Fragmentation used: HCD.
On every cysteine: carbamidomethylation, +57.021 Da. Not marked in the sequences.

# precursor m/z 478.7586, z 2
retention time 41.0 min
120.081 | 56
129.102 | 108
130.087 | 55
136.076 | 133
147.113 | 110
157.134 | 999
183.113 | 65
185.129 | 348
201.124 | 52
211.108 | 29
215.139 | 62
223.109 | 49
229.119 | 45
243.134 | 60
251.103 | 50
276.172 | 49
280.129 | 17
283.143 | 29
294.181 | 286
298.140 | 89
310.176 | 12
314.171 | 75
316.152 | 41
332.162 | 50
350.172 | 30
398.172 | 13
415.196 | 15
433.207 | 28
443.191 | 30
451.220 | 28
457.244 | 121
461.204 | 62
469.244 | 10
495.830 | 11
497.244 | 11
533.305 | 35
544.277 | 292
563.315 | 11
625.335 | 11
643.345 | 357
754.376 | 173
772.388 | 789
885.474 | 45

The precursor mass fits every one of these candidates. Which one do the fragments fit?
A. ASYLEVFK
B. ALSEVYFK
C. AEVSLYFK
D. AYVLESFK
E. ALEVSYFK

E, sequence ALEVSYFK.

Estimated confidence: 99%
Matched peaks: 120.081 is immonium F, 129.102 is y1-H2O+, 130.087 is y1-NH3+, 136.076 is immonium Y, 147.113 is y1+, 157.134 is a2+, 185.129 is b2+, 201.124 is int EV-CO, 211.108 is int EV-H2O, 215.139 is int LE-CO, 223.109 is int SY-CO, 229.119 is int EV, 243.134 is int LE, 251.103 is int SY, 276.172 is y2-H2O+, 294.181 is y2+, 298.140 is int EVS-H2O, 314.171 is b3+, 316.152 is int EVS, 332.162 is int VSY-H2O, 350.172 is int VSY, 398.172 is int SYF, 457.244 is y3+, 544.277 is y4+, 625.335 is y5-H2O+, 643.345 is y5+, 754.376 is y6-H2O+, 772.388 is y6+, 885.474 is y7+